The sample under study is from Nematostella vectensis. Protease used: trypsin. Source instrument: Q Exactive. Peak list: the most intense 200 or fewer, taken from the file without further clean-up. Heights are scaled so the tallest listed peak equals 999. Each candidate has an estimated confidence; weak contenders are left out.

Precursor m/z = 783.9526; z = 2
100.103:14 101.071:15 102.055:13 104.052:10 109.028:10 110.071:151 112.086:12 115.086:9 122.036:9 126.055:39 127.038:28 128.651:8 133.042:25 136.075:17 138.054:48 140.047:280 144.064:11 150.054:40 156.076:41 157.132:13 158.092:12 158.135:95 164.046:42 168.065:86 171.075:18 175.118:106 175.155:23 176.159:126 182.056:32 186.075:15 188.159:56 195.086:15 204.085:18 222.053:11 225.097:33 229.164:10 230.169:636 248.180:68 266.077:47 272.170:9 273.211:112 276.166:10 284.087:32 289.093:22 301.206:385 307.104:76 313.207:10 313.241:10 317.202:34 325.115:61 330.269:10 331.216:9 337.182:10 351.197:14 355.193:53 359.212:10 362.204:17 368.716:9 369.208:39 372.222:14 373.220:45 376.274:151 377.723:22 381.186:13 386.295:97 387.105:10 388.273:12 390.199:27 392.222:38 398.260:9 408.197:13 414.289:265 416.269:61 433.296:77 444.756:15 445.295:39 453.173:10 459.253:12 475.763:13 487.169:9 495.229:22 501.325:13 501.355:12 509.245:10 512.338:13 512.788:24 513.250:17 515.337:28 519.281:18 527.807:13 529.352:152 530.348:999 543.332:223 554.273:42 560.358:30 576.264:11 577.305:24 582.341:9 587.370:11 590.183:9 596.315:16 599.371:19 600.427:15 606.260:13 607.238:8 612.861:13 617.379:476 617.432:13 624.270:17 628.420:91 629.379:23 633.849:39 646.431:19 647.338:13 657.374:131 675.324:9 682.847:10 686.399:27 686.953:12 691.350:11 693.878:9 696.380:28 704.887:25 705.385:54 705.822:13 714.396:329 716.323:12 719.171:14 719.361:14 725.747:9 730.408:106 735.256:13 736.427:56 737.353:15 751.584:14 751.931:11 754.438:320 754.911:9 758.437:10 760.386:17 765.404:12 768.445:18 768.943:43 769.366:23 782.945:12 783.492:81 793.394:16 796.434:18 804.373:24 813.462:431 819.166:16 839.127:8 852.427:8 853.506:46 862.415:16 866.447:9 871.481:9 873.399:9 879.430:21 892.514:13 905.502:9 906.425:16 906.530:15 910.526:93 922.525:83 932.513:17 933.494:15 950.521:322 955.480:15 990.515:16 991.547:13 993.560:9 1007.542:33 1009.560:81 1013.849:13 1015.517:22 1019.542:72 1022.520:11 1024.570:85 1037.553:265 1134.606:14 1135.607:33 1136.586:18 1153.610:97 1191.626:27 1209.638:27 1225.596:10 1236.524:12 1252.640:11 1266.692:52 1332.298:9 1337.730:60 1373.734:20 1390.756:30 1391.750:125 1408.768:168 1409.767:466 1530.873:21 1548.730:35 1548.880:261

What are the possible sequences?
[+229.1629]-AIENGVHSPGK[+229.1629]
How sure: very strong, 99%

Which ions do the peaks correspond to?
Imm-E at 102.055; Imm-H at 110.071; internal HS at 225.097; intact tag at 230.169; a(1) at 273.211; b(1) at 301.206; y(5)-H2O^2 at 368.716; y(5)-NH3^2 at 369.208; y(1) at 376.274; y(5)^2 at 377.723; internal GVHS at 381.186; a(2) at 386.295; internal NGVH at 408.197; b(2) at 414.289; y(2)-NH3 at 416.269; y(2) at 433.296; b(7)^2 at 475.763; y(3)-H2O at 512.338; y(8)^2 at 512.788; a(3) at 515.337; b(8)^2 at 519.281; y(3) at 530.348; b(3) at 543.332; y(9)^2 at 577.305; b(10)^2 at 596.315; y(4)-H2O at 599.371; y(4) at 617.379; a(4) at 629.379; y(10)^2 at 633.849; b(4) at 657.374; a(5) at 686.399; b(5)-H2O at 696.380; b(5) at 714.396; y(5)-H2O at 736.427; y(5) at 754.438; b(6)-NH3 at 796.434; b(6) at 813.462; y(6) at 853.506; y(7)-H2O at 892.514; y(7) at 910.526; a(7) at 922.525; b(7)-H2O at 932.513; b(7)-NH3 at 933.494; b(7) at 950.521; y(8)-NH3 at 1007.542; a(8) at 1009.560; b(8)-H2O at 1019.542; y(8) at 1024.570; b(8) at 1037.553; b(9) at 1134.606; y(9)-H2O at 1135.607; y(9)-NH3 at 1136.586; y(9) at 1153.610; b(10) at 1191.626; y(10) at 1266.692

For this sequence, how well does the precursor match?
The expected m/z is 783.9538, making the error -1.6 ppm.

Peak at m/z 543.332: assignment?
m/z 543.332 represents b(3), namely the first 3 residues (AIE), charge 1+.

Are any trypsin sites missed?
Missed sites: 0.

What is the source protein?
Endothelin-converting enzyme 1 (NEMVEDRAFT_v1g172129, A7SMH5), residues 628 to 638 (shared; other genes: 1).